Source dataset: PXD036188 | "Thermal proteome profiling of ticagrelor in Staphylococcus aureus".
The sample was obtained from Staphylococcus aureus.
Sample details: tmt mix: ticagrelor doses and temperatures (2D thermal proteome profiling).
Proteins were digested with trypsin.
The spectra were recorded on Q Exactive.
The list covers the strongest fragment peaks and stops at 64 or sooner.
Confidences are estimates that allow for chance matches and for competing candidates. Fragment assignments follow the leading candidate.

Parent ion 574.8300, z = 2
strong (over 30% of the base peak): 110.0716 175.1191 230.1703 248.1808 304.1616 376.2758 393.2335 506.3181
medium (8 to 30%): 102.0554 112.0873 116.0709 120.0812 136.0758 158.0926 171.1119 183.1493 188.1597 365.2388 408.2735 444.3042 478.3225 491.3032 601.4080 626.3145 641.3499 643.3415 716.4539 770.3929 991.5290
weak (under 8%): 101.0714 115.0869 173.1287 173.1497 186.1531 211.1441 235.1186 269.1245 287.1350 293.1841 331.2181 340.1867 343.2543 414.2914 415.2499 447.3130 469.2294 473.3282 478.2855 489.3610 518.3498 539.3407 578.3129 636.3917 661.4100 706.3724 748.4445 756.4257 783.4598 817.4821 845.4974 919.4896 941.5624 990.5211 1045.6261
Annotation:
175.1191	y1
304.1616	y2
643.3415	y5
756.4257	y6
393.2335	b1
506.3181	b2
716.4539	b4
845.4974	b5
158.0926	y1-NH3
287.1350	y2-NH3
626.3145	y5-NH3
365.2388	a1
478.3225	a2
340.1867	int(PLE)
469.2294	int(PLEE)
102.0554	immonium E
112.0873	immonium R-NH3
136.0758	immonium Y
230.1703	whole tag
Candidate: [+229.1629]-YIPLEER
Confidence: 0.98
Alternative assignments: none
Mods: a TMT 6/10/11-plex tag on the N-terminus | Formula: C50[13C]4H86N11[15N]O15 | Monoisotopic mass: 1147.6440 Da | Precursor error: +1.2 ppm | Explained intensity: 50% | Cleavages seen: 5 of 6 | Observed mass: 1147.645 Da | Order not fixed by the main ion series: P3-L4